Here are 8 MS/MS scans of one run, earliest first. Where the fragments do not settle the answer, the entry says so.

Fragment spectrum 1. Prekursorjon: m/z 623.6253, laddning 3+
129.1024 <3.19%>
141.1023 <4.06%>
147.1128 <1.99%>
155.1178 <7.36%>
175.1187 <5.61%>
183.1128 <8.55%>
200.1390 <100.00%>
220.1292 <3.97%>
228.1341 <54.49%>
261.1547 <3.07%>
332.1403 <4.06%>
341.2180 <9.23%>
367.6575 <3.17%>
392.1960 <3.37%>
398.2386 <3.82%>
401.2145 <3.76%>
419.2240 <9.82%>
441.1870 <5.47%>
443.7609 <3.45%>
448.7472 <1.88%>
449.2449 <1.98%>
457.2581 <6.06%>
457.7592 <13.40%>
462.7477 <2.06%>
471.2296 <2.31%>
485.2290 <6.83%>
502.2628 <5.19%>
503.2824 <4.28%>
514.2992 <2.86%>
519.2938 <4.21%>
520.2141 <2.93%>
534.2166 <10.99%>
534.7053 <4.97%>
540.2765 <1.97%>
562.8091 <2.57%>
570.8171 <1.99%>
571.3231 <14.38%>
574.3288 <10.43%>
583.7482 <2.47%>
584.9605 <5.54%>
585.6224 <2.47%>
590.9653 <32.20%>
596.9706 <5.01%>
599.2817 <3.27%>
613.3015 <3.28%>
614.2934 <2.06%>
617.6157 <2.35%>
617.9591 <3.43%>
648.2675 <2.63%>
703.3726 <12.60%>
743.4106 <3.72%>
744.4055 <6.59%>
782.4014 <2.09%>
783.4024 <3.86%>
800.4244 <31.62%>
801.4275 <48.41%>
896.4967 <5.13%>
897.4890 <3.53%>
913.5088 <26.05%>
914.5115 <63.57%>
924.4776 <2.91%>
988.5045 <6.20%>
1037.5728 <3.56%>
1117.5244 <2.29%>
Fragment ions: y1 +R at 175.1187, y5 at 574.3288, y6 +E at 703.3726, y9 +GEV at 988.5045, b8^2 at 441.1870, b10^2 +GE at 534.2166, b11^2 +V at 583.7482, b12^2 +E at 648.2675, b4-H3PO4^2 at 220.1292, b6-H2O^2 at 332.1403, b7-H2O^2 at 367.6575, b8-H3PO4^2 at 392.1960, b10-H3PO4^2 at 485.2290, b12-H3PO4^2 at 599.2817, p-H3PO4^3 at 590.9653, p-H2O^3 at 617.6157
Top candidate: RRGS[+79.9663]GSAEGEVEASQLR
Estimated probability: 55%
Alternatives: RRGSGS[+79.9663]AEGEVEASQLR (30%); something else (15%)

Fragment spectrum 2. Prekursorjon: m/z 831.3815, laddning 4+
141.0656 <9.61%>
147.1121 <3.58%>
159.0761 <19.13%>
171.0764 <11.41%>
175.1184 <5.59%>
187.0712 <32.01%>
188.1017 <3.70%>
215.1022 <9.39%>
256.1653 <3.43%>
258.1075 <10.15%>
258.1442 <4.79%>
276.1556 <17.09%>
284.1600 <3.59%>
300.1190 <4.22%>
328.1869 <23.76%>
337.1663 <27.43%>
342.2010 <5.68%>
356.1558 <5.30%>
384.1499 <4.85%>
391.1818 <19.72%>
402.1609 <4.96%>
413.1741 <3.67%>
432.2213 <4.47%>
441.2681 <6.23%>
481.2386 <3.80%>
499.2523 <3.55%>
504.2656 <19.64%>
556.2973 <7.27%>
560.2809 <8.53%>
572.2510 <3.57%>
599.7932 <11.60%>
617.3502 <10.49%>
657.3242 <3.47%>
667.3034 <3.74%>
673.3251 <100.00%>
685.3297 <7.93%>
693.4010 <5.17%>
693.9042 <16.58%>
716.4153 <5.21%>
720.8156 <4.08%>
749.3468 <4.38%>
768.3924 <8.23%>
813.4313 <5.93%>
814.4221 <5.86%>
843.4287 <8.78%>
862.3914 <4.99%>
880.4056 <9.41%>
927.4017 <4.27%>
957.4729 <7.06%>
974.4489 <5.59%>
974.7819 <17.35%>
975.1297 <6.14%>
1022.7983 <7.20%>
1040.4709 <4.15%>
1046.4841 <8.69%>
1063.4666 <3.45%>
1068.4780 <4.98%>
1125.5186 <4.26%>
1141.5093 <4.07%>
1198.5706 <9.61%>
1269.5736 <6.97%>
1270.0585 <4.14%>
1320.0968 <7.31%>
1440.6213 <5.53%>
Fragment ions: y1 +R at 175.1184, y4 +AGE at 432.2213, y6 +GA at 560.2809, y7 +P[+15.9949] at 673.3251, y7^2 at 337.1663, y9 +GL at 843.4287, y10 +N at 957.4729, y13 +P[+15.9949]GA at 1198.5706, y13^2 at 599.7932, y16^2 +P[+15.9949]GE at 749.3468, y31^3 at 974.4489, b2 +GE at 187.0712, b3 +A at 258.1075, b5 +GS at 402.1609, y8-H2O at 768.3924, b5-H2O at 384.1499, b8-H2O at 667.3034, a2 at 159.0761, int(P[+15.9949]G) at 171.0764, int(P[+15.9949]GI) at 284.1600, int(P[+15.9949]GE) at 300.1190, int(P[+15.9949]GAN) at 356.1558, int(P[+15.9949]GANG) at 413.1741, y31^3 M+1 at 974.7819
Top candidate: GEAGSP[+15.9949]GIP[+15.9949]GPKGEDGKDGSP[+15.9949]GEP[+15.9949]GANGLP[+15.9949]GAAGER
Estimated probability: 35%
Alternatives: something else (65%)

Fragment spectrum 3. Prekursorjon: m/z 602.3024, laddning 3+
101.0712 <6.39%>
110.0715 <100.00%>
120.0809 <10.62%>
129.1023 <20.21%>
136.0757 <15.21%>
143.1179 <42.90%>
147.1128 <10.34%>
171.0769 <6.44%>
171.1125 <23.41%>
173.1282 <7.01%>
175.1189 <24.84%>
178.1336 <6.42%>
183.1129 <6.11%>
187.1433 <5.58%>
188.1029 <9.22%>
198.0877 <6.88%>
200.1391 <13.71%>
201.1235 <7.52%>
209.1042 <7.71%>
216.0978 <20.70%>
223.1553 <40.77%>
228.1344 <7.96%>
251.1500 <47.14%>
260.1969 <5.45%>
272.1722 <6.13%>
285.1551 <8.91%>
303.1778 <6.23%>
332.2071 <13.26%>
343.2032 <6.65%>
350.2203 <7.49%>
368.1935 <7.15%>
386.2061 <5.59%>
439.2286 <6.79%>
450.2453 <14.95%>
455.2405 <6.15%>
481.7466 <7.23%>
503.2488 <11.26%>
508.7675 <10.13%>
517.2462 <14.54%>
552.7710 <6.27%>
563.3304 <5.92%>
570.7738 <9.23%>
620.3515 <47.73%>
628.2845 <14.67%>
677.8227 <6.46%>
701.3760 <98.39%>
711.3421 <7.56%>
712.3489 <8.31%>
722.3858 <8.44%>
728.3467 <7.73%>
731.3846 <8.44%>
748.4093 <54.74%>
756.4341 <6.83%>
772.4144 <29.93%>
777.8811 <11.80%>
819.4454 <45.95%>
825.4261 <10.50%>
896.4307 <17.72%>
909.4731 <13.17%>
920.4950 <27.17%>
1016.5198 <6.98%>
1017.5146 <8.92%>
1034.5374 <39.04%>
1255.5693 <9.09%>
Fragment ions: nothing assigned
Top candidate: not identified

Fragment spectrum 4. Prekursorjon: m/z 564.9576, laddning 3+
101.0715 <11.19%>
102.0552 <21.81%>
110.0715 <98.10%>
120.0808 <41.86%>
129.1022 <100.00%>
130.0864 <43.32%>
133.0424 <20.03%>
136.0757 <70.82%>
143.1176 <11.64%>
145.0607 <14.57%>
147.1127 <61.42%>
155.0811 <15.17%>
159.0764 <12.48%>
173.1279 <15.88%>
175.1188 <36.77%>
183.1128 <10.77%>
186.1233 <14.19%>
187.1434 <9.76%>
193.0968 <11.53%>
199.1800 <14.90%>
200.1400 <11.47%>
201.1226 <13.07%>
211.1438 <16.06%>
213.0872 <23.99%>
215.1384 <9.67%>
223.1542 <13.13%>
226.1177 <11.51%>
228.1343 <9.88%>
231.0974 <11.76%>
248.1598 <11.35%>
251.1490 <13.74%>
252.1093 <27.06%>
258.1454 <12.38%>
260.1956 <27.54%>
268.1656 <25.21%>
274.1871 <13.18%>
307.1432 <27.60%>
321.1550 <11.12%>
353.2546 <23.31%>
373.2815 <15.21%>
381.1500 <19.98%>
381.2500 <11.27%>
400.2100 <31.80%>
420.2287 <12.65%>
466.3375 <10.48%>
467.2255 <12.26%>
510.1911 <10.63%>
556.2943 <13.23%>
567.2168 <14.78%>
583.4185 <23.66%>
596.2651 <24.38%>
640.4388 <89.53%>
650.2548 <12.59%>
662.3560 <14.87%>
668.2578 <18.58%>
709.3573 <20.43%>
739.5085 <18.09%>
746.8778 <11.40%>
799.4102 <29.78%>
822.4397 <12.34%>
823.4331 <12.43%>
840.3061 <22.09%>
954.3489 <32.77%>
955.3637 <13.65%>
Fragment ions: y1 +K at 147.1127, y2 +I at 260.1956, y3 +I at 373.2815, y3^2 at 187.1434, y5 +PL at 583.4185, y6 +G at 640.4388, y7 +V at 739.5085, b2 +HN at 252.1093, b3 +E at 381.1500, b4 +E[+57.0215] at 567.2168, b5 +T at 668.2578, b7 +GD at 840.3061, b8 +N at 954.3489, y1-H2O at 129.1022, y1-NH3 at 130.0864, b5-H2O at 650.2548, int(GPL) at 268.1656, int(GPLI) at 381.2500, immonium E at 102.0552, immonium H at 110.0715
Top candidate: HNEE[+57.0215]TGDNVGPLIIK
Estimated probability: 55%
Alternatives: HNEETGD[+57.0215]NVGPLIIK (15%); HNE[+57.0215]ETGDNVGPLIIK (5%); something else (25%)

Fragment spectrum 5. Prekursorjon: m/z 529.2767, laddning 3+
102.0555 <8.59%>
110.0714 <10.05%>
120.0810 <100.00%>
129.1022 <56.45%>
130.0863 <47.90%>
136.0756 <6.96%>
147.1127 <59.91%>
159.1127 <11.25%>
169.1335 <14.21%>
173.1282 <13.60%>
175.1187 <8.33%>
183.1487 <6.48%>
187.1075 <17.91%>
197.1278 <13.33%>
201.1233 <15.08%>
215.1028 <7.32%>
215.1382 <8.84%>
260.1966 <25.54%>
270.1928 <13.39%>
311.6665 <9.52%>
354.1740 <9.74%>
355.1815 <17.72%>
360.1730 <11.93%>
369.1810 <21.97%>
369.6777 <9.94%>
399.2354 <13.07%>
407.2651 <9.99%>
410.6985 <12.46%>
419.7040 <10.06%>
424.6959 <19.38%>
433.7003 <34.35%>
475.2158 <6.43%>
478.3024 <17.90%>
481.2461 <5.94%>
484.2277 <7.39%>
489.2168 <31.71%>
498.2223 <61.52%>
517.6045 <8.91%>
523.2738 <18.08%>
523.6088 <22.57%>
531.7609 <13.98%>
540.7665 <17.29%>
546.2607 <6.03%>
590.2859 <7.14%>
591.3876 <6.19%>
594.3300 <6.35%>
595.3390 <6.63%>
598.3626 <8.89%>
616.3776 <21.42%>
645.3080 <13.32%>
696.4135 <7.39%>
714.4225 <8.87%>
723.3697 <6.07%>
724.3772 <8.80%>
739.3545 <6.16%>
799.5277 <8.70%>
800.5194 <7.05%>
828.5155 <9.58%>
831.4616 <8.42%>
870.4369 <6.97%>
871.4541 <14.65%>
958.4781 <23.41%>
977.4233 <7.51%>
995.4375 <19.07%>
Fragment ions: y1 +K at 147.1127, y2 +L at 260.1966, y3 +F at 407.2651, y4 +A at 478.3024, y5 +I at 591.3876, b2 +RI at 270.1928, b6^2 at 369.1810, b7^2 +E at 433.7003, b8 +E at 995.4375, b8^2 at 498.2223, b10^2 +IA at 590.2859, y1-H2O at 129.1022, y1-NH3 at 130.0863, y7-H2O at 831.4616, b6-H2O^2 at 360.1730, b7-H2O^2 at 424.6959, b8-H2O at 977.4233, b8-H2O^2 at 489.2168, p-H2O^3 at 523.2738, int(SL-CO) at 173.1282, int(SL) at 201.1233, immonium E at 102.0555, immonium F at 120.0810, p-H2O^3 M+1 at 523.6088
Top candidate: RIESLNEEIAFLK with an aluminium ion in place of three protons (+23.958 Da); the site is not settled
Estimated probability: 90%

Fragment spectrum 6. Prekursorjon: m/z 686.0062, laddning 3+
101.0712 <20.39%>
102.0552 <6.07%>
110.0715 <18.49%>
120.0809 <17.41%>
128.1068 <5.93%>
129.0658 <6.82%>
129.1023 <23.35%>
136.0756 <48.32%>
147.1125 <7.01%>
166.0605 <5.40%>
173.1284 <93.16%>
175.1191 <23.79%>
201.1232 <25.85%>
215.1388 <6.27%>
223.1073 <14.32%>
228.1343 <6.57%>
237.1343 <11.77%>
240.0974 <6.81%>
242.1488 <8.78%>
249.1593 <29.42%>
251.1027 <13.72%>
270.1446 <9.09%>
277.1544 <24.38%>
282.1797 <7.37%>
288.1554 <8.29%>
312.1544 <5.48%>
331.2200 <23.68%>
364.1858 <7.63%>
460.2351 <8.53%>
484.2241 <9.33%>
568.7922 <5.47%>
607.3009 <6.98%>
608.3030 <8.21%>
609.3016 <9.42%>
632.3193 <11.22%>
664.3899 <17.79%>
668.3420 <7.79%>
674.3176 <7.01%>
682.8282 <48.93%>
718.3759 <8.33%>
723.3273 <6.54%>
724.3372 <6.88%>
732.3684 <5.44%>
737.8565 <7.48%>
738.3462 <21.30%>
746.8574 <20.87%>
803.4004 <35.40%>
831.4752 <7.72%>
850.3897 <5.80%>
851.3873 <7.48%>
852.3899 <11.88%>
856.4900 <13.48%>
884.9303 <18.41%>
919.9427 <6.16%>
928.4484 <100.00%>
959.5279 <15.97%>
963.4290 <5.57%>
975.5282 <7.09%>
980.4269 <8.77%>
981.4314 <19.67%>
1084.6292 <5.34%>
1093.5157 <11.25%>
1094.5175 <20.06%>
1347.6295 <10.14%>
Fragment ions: y1 +R at 175.1191, y2 +R at 331.2200, y4 +WD at 632.3193, y10^2 at 682.8282, y11^2 +Q at 746.8574, y12^2 +I at 803.4004, y13^2 +Y at 884.9303, y14^2 +S at 928.4484, b2 +SI at 201.1232, b3 +S at 288.1554, y10-NH3 at 1347.6295, y10-NH3^2 at 674.3176, y11-H2O^2 at 737.8565, y11-NH3^2 at 738.3462, y14-NH3^2 at 919.9427, b3-H2O at 270.1446, a2 at 173.1284, int(SY-CO) at 223.1073, int(IQ) at 242.1488, int(YI-CO) at 249.1593, int(SY) at 251.1027, int(YI) at 277.1544, int(ISY) at 364.1858, immonium Q at 101.0712, immonium F at 120.0809, immonium Y at 136.0756
Top candidate: SISYIQPNTVC[+71.0371]FWDRR
Estimated probability: 65%
Alternatives: something else (35%)

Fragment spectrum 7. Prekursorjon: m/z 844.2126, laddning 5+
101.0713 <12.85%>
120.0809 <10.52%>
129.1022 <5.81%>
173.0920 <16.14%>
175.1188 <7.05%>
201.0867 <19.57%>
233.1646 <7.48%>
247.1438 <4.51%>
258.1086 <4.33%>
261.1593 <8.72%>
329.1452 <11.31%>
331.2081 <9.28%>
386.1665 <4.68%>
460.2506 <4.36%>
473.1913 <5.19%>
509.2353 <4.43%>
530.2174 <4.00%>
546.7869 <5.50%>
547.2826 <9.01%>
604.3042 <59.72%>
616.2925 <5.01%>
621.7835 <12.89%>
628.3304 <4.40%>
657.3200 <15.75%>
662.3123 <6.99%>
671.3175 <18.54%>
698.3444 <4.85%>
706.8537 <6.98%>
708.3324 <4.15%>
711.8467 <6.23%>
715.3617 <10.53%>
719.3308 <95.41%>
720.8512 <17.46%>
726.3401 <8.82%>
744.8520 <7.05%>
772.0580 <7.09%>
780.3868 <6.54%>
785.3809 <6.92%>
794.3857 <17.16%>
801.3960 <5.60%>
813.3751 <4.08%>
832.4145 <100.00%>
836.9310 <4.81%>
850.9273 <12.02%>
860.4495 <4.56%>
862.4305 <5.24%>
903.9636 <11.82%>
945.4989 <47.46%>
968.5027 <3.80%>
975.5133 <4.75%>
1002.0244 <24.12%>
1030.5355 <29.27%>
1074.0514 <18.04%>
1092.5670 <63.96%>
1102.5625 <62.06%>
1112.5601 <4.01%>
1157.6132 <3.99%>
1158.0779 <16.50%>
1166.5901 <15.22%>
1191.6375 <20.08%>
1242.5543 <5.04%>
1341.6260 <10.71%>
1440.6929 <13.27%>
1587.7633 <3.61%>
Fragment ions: y1 +R at 175.1188, y10 at 1242.5543, y10^2 at 621.7835, y11 +V at 1341.6260, y11^2 at 671.3175, y12^2 +F at 744.8520, y13^2 +L at 801.3960, y11-H2O^2 at 662.3123, b12-H2O^2 at 726.3401, immonium F at 120.0809
Top candidate: YC[+57.0215]VLASLDERFDAHLAQAENLQALFVALNDQVFEIR plus a calcium ion in place of two protons (+37.947 Da), site not determined
Estimated probability: 30%
Alternatives: something else (70%)

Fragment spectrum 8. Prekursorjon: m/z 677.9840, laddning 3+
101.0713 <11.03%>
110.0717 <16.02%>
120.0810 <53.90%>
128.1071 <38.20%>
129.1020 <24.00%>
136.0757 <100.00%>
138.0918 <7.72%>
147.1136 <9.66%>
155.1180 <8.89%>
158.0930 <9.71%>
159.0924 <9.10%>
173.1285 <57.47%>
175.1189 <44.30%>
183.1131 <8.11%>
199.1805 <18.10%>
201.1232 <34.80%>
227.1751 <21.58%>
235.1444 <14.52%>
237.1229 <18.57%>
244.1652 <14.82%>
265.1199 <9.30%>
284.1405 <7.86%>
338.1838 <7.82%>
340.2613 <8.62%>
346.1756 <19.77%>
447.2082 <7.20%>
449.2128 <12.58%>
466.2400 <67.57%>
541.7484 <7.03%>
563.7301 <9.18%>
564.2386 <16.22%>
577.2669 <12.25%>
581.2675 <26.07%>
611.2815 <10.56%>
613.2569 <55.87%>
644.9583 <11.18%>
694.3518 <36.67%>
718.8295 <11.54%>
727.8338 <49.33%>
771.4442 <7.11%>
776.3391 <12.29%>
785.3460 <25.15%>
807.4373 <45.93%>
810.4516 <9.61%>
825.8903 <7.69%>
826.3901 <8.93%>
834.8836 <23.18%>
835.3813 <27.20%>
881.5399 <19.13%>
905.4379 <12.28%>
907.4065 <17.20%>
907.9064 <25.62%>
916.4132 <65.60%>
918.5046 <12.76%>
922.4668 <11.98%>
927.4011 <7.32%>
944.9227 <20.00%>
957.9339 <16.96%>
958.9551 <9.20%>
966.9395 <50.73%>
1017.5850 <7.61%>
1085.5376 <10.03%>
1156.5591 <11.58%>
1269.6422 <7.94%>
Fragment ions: y1 +R at 175.1189, y2 +Y at 338.1838, y3 +Q at 466.2400, y4 +D at 581.2675, y5 +L at 694.3518, y6 +I at 807.4373, y7 +D at 922.4668, y8 +Y at 1085.5376, y9 +A at 1156.5591, y10 +L at 1269.6422, y12^2 +D[+37.9469]F at 785.3460, y13^2 +V at 834.8836, y14^2 +Y at 916.4132, y14^3 at 611.2815, y15^2 +T at 966.9395, y15^3 at 644.9583, b2 +VT at 201.1232, y1-NH3 at 158.0930, y3-NH3 at 449.2128, y4-NH3 at 564.2386, y7-NH3 at 905.4379, y12-H2O^2 at 776.3391, y14-H2O^2 at 907.4065, y14-NH3^2 at 907.9064, y15-H2O^2 at 957.9339, b2-H2O at 183.1131, b3-H2O at 346.1756, a2 at 173.1285, int(IL-CO) at 199.1805, int(IL) at 227.1751, int(TY-CO) at 237.1229, int(TY) at 265.1199, immonium Q at 101.0713, immonium F at 120.0810, immonium Y at 136.0757, y13^2 M+1 at 835.3813
Top candidate: VTYVDFLAYDILDQYR with a calcium ion in place of two protons (+37.947 Da); the site is not settled
Estimated probability: 90%

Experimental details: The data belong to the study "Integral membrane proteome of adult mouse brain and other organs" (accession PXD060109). The sample analysed here came from Mus musculus. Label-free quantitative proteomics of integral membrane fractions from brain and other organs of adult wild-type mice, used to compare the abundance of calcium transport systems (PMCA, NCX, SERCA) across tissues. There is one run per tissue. Recorded for this sample: genotype: wild type; material: bladder; extract: integral membrane fraction (carbonate-extracted); time: adult. Enzymatic digestion was performed using trypsin.